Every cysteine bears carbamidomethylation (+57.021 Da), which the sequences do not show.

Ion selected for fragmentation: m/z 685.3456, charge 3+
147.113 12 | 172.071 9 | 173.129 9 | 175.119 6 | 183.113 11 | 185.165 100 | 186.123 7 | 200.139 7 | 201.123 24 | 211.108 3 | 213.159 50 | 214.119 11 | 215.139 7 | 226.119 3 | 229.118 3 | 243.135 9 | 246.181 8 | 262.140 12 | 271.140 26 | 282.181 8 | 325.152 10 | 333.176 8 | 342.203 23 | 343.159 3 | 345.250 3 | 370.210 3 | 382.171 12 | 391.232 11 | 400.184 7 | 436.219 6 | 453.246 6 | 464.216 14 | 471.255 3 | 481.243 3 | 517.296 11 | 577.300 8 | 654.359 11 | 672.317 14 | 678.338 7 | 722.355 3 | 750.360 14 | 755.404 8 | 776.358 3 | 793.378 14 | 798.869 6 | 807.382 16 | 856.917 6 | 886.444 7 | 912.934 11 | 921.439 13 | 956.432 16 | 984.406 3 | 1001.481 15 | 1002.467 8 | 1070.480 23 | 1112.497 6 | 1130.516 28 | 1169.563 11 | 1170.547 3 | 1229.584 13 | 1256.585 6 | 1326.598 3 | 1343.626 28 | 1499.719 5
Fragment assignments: y1 (147.113), int. NG (172.071), y3^2 (173.129), a2 (185.165), int. VN-CO (186.123), int. EV-CO (201.123), int. EV-H2O (211.108), b2 (213.159), int. VN (214.119), int. IE-CO (215.139), int. EV (229.118), int. IE (243.135), y2 (246.181), int. VNG (271.140), int. EVN-H2O (325.152), b3 (342.203), int. EVN (343.159), y3 (345.250), int. VNGV (370.210), int. EVNG (400.184), y5 (517.296), y6 (654.359), y12^2 (672.317), y14^2 (750.360), y7 (755.404), y15-NH3^2 (798.869), y15^2 (807.382), y16^2 (856.917), y8 (886.444), y17-NH3^2 (912.934), y17^2 (921.439), y9 (1001.481), y10-H2O (1112.497), y10 (1130.516), y11 (1229.584), y12-NH3 (1326.598), y12 (1343.626), y14 (1499.719)
Candidate peptides:
#1 VIEVNGVNVEDMTHGDVVK, very strong, 99%
Modifications: none | Precursor mass error: -0.0 ppm | Share of listed intensity explained: 72% | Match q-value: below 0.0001 | Protein: PDZ domain-containing protein (NEMVEDRAFT_v1g29735, A7S1S4) | Position in protein: 43-61 | Organism: Nematostella vectensis | Observed mass: 2053.015 Da

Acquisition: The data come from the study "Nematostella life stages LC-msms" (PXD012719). Organism(s): Nematostella vectensis. Cleavage enzyme: trypsin. Instrument = Q Exactive; fragmentation = HCD.